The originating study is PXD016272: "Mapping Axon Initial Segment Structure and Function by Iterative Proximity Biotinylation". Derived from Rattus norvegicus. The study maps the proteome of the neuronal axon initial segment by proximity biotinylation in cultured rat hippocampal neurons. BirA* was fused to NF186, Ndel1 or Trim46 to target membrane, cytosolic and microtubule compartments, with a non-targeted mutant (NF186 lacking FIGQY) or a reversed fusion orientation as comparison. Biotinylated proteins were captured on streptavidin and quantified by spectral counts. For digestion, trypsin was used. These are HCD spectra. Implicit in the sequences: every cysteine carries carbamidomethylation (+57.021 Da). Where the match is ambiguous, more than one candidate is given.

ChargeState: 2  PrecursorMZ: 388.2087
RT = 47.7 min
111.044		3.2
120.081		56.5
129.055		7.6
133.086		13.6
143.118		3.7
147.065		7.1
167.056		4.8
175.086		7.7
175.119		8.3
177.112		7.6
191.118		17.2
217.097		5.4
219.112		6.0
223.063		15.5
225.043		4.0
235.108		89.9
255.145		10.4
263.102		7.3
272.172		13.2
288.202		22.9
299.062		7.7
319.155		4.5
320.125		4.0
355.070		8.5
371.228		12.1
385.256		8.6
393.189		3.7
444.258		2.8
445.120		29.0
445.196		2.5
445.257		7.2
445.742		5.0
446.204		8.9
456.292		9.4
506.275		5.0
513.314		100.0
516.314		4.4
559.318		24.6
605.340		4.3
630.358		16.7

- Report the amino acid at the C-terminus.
  R, that is, arginine.

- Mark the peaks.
  175.119 y1+ +R, 272.172 y2+ +P, 385.256 y3+ +I, 456.292 y4+ +A, 513.314 y5+ +G, 263.102 b2+ +DF, 320.125 b3+ +G, 255.145 y2-NH3+, 235.108 a2+, 120.081 imm. F

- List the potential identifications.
  DFGAIPR
Probability correct: 99%

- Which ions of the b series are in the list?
  b2 and b3.